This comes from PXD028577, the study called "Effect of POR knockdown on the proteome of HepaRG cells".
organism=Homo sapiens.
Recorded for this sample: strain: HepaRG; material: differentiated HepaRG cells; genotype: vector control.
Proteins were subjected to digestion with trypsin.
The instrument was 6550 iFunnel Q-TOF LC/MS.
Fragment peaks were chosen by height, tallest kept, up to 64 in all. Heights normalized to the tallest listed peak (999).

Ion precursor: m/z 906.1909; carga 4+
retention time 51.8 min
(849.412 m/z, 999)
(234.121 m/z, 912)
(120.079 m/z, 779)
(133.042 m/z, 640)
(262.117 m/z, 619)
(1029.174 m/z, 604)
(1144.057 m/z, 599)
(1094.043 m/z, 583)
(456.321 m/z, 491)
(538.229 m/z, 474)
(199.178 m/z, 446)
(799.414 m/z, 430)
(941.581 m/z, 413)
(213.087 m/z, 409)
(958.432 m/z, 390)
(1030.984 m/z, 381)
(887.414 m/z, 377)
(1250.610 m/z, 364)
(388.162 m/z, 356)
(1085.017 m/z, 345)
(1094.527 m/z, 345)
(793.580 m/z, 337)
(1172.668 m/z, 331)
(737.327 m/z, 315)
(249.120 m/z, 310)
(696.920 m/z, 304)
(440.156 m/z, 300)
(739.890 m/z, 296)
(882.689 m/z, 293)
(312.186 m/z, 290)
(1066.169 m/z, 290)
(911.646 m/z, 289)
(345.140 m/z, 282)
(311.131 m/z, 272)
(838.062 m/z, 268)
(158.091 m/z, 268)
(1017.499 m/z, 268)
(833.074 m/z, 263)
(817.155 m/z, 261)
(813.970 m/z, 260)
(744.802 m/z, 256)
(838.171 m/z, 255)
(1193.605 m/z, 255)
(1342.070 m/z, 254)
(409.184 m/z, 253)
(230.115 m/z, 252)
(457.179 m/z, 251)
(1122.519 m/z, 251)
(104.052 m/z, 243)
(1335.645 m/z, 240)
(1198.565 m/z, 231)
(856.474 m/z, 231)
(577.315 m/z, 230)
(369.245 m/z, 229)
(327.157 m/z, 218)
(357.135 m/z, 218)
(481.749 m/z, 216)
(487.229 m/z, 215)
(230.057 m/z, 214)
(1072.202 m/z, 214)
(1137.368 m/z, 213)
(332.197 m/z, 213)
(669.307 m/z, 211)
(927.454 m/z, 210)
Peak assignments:
  456.321 y4
  369.245 y7++ +PLA
  941.581 y9 +FG
  1144.057 y20++
  1193.605 y21++ +V
  1250.610 y22++ +N
  887.414 y23+++ +C(cam)
  262.117 b2 +NF
  409.184 b3 +F
  538.229 b4 +E
  849.412 b7 +PTL
  1122.519 b9 +LC(cam)
  1335.645 b11 +NV
  1085.017 y19-NH3++
  234.121 a2
  1094.527 a9
  345.140 int(TQD)
  388.162 int(LC(cam)N)
  487.229 int(LC(cam)NV)
  104.052 Imm-M
  120.079 Imm-F
  133.042 Imm-C(cam)
Ranking: {"NFFEPTLLC(cam)NVTQDMLC(cam)THEETFGPLAPVIK": 0.90}
Calculated monoisotopic mass: 3620.7353 Da
Error: -0.2 ppm
Source protein: Succinate-semialdehyde dehydrogenase, mitochondrial (ALDH5A1, P51649)
Protein's organism: Homo sapiens
Precursor neutral mass: 3620.734 Da
Order not fixed by the main ion series: N1-F2, P5-L7, T12-T22, F23-G24, P25-A27, P28-K31